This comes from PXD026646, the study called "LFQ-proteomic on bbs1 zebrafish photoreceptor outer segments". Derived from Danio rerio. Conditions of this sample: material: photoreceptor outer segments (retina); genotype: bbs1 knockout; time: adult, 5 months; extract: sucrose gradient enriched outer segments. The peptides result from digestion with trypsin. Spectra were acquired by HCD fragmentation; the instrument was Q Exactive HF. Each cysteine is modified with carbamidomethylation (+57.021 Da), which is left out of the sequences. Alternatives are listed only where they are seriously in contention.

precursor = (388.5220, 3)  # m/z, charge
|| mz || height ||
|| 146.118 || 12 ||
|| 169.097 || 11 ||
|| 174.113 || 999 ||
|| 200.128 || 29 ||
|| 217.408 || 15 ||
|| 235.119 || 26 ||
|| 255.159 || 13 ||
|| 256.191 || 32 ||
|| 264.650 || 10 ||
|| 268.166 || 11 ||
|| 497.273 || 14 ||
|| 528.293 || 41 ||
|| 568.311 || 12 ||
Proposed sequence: ATMFNTDVHK
Estimated probability: 60%
Alternative assignments: none close
Neutral mass: 1162.544 Da
Fragment annotation: none made